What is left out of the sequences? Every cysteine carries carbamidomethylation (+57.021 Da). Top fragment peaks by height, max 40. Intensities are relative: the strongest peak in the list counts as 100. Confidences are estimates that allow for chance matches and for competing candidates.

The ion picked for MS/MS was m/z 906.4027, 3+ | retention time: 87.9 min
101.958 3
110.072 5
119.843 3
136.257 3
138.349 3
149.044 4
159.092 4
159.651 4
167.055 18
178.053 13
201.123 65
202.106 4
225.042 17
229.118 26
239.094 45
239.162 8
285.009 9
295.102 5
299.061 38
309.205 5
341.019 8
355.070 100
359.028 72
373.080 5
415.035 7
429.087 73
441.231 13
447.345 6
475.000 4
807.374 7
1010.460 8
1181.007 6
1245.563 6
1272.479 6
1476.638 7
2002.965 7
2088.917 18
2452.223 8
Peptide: DLEGDVSTTWHSNDDDVYRAPPID (confidence 0.60)
Precursor neutral mass: 2716.186 Da
Fragment ions: 110.072 Imm-H | 159.092 Imm-W | 201.123 a2 | 229.118 b2 | 441.231 y4 | 1476.638 y13 | 2088.917 y18

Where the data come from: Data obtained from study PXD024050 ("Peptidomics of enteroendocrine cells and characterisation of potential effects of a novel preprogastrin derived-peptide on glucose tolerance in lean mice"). Sample species: Mus musculus. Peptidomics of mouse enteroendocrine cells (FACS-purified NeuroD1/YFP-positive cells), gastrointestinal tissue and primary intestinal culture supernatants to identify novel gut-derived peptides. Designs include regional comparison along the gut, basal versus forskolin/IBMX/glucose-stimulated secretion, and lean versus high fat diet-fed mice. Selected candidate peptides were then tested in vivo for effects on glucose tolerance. These peptides were analyzed without prior protease digestion. The mass spectrometer was Q Exactive.